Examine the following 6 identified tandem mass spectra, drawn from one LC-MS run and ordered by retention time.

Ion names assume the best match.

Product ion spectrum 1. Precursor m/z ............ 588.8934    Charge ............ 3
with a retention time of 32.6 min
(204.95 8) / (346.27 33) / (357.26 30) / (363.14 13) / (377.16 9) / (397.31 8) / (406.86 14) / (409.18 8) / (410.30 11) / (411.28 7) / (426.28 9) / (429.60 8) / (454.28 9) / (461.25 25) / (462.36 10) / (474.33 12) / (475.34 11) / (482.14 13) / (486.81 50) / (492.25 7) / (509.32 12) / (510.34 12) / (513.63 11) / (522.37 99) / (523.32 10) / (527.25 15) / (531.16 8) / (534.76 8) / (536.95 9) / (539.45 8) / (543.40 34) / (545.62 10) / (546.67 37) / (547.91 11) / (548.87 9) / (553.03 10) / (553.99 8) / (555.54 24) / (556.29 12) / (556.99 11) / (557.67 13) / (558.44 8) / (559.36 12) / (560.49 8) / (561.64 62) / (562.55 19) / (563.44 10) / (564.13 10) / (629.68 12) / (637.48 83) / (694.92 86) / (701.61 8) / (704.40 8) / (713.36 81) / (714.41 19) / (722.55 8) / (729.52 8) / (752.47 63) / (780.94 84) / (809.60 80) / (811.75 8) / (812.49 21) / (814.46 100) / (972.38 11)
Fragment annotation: y3 346.27 | y4 461.25 | y6 713.36 | y6(2+) 357.26 | y7 812.49 | y7(2+) 406.86 | y8 972.38 | y8(2+) 486.81 | y9(2+) 522.37 | y11(2+) 637.48 | y12(2+) 694.92 | y13(2+) 752.47 | y14(2+) 780.94 | y15(2+) 809.60 | b2 204.95 | b4 377.16 | b5 492.25 | b7 722.55 | b8(2+) 397.31 | y5-17 559.36 | b7-18 704.40 | y4 iso1 462.36 | y6 iso1 714.41
Sequence: M(+15.99)GGDDVMAC(+57.02)VHDDNGR
Match confidence: 99%
Close rivals: none in contention

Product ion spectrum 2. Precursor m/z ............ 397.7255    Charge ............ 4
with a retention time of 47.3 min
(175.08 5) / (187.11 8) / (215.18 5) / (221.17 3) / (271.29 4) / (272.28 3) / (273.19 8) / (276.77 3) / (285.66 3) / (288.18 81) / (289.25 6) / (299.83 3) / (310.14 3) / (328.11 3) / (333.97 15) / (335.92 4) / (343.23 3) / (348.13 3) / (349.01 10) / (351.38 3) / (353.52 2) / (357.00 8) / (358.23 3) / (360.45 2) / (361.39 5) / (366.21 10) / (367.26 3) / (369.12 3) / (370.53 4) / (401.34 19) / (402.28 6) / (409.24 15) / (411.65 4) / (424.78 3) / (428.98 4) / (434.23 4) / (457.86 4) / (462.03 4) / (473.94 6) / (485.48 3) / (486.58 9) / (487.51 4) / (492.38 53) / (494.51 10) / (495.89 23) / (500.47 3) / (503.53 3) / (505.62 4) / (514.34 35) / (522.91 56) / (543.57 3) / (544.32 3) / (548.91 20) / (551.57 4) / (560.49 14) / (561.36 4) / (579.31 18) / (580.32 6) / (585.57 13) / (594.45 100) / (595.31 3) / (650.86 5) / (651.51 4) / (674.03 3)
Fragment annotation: y1 175.08 | y2 288.18 | y3 401.34 | y7(2+) 495.89 | y8(2+) 560.49 | y11(3+) 492.38 | b8(2+) 514.34 | b9(2+) 594.45 | b9-18(2+) 585.57 | y3 iso1 402.28
Sequence: LKNIERIC(+57.02)C(+57.02)LLR
Match confidence: 99%
Close rivals: none in contention

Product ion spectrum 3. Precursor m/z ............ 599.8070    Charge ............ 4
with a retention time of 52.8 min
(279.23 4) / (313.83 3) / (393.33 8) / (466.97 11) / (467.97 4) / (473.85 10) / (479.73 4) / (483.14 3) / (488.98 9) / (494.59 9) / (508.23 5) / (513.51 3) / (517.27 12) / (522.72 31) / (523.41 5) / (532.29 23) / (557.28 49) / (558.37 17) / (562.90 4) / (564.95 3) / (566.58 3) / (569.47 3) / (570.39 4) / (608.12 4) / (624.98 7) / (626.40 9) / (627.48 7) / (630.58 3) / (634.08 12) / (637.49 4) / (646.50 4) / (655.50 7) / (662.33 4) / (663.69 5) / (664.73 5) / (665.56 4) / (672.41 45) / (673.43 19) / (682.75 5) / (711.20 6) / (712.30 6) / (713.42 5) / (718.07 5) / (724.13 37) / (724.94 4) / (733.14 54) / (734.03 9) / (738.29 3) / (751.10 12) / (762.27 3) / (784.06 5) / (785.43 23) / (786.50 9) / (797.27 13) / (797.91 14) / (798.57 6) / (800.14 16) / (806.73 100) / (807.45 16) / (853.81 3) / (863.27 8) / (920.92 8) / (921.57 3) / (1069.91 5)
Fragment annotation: y5 557.28 | y6 672.41 | y7 785.43 | y8(2+) 466.97 | y9(2+) 517.27 | b10(2+) 634.08 | b12(2+) 733.14 | b12(3+) 488.98 | b13(2+) 806.73 | b15(2+) 920.92 | y18(3+) or b12-18(2+) 724.13 | y5 iso1 558.37 | y6 iso1 673.43 | y7 iso1 786.50
Sequence: KVFEQGYREEPTFIDPEAIK
Match confidence: 99%
Close rivals: none in contention

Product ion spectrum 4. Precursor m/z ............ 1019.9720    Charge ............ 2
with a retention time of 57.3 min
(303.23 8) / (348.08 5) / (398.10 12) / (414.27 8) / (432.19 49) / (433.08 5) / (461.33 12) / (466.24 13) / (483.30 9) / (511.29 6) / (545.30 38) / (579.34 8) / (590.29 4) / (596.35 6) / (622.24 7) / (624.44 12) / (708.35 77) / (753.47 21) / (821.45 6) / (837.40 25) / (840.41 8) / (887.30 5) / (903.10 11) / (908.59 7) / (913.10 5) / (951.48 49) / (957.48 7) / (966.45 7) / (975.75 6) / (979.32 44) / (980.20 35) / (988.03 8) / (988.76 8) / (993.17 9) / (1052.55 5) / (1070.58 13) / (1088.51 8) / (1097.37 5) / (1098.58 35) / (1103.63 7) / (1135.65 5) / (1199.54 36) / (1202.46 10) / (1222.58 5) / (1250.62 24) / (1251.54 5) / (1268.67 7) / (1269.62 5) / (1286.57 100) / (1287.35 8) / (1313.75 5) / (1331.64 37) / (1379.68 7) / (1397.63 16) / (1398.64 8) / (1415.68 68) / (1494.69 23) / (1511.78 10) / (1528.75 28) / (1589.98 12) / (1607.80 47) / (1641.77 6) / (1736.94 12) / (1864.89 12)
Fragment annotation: y2 303.23 | y3 432.19 | y4 545.30 | y5 708.35 | y6 837.40 | y7 951.48 | y8 1098.58 | y9 1199.54 | y10 1286.57 | y11 1415.68 | y12 1528.75 | y13 1641.77 | y13(2+) 821.45 | y14(2+) 903.10 | b3 398.10 | b4 511.29 | b5 624.44 | b6 753.47 | b7 840.41 | b9 1088.51 | b10 1202.46 | b11 1331.64 | b12 1494.69 | b13 1607.80 | b14 1736.94 | b15 1864.89 | y3-18 414.27 | y10-18 1268.67 | y11-18 1397.63 | y12-17 1511.78 | b9-18 1070.58 | b11-18 1313.75 | a4 483.30 | a5 596.35 | y3 iso1 433.08
Sequence: YAYLLESTM(+15.99)NEYIEQR
Match confidence: 99%
Close rivals: none in contention

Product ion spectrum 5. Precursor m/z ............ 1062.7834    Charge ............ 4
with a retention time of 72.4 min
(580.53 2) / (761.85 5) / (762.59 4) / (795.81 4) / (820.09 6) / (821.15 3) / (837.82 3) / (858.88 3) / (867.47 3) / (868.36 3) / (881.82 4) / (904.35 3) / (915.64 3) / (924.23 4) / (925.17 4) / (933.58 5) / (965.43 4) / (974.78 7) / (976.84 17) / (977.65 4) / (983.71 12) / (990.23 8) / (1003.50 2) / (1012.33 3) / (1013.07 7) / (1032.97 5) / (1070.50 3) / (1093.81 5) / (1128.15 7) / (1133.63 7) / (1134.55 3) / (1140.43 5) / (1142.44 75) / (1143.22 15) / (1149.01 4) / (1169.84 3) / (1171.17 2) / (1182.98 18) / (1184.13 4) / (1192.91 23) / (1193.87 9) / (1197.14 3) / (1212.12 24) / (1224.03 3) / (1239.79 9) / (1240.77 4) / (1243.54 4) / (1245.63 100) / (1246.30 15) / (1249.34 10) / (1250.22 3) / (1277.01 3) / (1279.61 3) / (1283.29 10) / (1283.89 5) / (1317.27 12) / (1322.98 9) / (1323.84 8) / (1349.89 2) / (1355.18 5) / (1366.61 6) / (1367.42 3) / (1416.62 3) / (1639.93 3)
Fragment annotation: y17(2+) 976.84 | y19(2+) 1093.81 | y20(2+) 1142.44 | y21(2+) 1192.91 | y22(2+) 1249.34 | y23(2+) 1322.98 | y31(3+) 1182.98 | y33(3+) 1245.63 | y34(3+) 1283.29 | b18(2+) 983.71
Sequence: SVNTITSFC(+57.02)GTLHVSFITPSFPTDGTHPFVIQMRPDLK
Match confidence: 90%
Close rivals: none in contention

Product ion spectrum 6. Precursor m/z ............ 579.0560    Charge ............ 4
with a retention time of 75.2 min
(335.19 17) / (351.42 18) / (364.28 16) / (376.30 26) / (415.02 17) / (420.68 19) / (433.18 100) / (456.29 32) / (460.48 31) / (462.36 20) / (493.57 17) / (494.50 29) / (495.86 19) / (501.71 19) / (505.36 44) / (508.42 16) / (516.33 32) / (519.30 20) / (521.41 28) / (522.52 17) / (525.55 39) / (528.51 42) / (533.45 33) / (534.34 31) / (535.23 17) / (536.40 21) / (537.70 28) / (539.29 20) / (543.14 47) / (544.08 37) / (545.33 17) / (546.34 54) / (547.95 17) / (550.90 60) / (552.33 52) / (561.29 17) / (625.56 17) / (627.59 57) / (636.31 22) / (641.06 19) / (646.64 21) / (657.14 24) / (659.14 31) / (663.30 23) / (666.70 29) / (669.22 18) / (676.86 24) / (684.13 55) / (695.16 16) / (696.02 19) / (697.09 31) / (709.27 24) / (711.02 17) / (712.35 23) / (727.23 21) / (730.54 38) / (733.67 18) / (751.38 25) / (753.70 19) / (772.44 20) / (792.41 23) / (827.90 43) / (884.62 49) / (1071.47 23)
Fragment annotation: y4 376.30 | y5 433.18 | y6 546.34 | y7 659.14 | y8 730.54 | y22(3+) 733.67 | b10 1071.47 | b10(2+) 536.40 | b12(2+) 636.31 | b15(2+) 792.41 | b16(2+) 827.90 | b17(2+) 884.62 | y8-18 712.35
Sequence: DGADIHSDLFISIAQAILGGTAK
Match confidence: 90%
Close rivals: none in contention

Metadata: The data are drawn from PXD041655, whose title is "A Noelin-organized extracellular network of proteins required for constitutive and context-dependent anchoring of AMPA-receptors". The study's record names Mus musculus and Rattus norvegicus. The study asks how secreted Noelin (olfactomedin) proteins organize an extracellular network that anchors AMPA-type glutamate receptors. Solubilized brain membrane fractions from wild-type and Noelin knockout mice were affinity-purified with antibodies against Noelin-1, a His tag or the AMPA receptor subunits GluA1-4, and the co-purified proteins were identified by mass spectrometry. Experimental condition: method: Orbitrap Elite, nanoLC-MS/MS, CID top-10, positive; genotype: wild type; treatment: affinity purification with anti-GluA1-4 antibody mix. The peptides come from proteins digested with trypsin. The fragmentation method was CID. The fragment scans are low resolution (about ±0.5 m/z).